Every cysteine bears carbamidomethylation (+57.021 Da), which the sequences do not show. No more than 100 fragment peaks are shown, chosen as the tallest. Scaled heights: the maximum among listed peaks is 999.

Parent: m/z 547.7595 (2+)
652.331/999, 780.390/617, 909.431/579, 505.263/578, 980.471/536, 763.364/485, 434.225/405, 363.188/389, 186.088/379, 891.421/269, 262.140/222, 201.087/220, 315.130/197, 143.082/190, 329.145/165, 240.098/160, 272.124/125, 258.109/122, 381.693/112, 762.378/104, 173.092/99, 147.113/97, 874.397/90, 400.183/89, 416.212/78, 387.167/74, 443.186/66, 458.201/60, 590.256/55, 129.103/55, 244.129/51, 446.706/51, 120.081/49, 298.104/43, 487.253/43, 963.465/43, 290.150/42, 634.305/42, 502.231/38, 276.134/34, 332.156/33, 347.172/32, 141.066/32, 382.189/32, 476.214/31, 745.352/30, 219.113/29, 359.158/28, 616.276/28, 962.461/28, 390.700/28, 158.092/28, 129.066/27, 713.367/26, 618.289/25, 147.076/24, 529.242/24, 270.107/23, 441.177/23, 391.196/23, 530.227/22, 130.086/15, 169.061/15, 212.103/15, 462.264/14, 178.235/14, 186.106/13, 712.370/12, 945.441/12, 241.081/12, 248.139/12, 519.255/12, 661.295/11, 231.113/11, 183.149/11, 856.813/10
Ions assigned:
147.113  y1
262.140  y2
363.188  y3
434.225  y4
505.263  y5
652.331  y6
780.390  y7
390.700  y7 2+
909.431  y8
980.471  y9
186.088  b2
315.130  b3
443.186  b4
590.256  b5
661.295  b6
129.103  y1-H2O
130.086  y1-NH3
244.129  y2-H2O
416.212  y4-H2O
487.253  y5-H2O
762.378  y7-H2O
763.364  y7-NH3
381.693  y7-H2O 2+
382.189  y7-NH3 2+
891.421  y8-H2O
446.706  y8-NH3 2+
962.461  y9-H2O
158.092  a2
143.082  int(AA)
173.092  int(AT)
201.087  int(AE)
219.113  int(FA)
240.098  int(EQ-H2O)
248.139  int(QF-CO)
258.109  int(EQ)
276.134  int(QF)
290.150  int(FAA)
329.145  int(AEQ)
347.172  int(QFA)
359.158  int(AATD)
391.196  int(FAAT)
476.214  int(AEQF)
120.081  immonium F
Assignment: [Carbamyl]-AAEQFAATDK
Probability: 0.85
Runners-up: none found
Mods: carbamylation on the N-terminus | Molecular formula: C46H71N13O18 | Theoretical neutral mass: 1093.5040 Da | Precursor error: +0.4 ppm | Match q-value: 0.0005 | Stretches of unproven order: none

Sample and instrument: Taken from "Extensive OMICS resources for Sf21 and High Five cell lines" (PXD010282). Organisms in this study: Spodoptera frugiperda and Trichoplusia ni. Recorded for this sample: strain: High Five; material: cells; extract: tryptic peptides, high pH reversed-phase prefractionated; method: MaxQuant Andromeda peak list, HCD FTMS. Protease for the digest: trypsin. Peaks come from MaxQuant's processed lists, in which most multiply charged fragments are given as 1+.